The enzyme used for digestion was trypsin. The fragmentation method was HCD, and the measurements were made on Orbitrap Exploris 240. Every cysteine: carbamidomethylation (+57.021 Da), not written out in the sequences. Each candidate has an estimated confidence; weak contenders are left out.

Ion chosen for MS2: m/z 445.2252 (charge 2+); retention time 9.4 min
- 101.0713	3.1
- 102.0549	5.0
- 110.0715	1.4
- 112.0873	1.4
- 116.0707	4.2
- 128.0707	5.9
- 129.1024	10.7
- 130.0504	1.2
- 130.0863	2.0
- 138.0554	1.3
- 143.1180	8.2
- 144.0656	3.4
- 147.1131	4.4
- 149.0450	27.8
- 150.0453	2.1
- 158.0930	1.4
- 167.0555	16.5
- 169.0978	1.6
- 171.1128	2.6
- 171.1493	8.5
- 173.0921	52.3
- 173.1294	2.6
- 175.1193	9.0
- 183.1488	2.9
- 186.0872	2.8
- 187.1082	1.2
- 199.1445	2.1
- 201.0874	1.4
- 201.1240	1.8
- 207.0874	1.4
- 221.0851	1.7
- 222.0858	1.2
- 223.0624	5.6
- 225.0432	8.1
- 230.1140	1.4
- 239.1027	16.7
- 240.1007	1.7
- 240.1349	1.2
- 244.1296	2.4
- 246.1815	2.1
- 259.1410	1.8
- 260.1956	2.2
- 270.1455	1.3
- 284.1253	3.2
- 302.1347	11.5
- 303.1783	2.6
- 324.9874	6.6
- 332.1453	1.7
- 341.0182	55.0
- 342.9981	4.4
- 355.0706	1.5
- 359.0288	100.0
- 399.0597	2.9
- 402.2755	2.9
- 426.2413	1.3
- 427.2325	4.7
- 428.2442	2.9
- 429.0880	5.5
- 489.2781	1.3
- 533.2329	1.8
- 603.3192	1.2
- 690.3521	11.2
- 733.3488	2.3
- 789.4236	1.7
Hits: {"GVTVDDQR": "probable"}
PTMs: none
Elemental formula: C35H60N12O15
Calculated monoisotopic mass: 888.4301 Da
Precursor mass error: +6.4 ppm
Intensity explained: 7%
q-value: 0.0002
Taxon: Escherichia coli
Neutral mass: 888.436 Da
Residues the ladder does not order: G1-V2, T3-V4
Identified fragments: 129.10 (a(2)), 175.12 (y(1)), 101.07 (Q immonium), 303.18 (y(2)), 733.35 (y(6)), 533.23 (y(4)), 112.09 (R-NH3 immonium), 158.09 (y(1)-NH3), 240.13 (b(3)-H2O)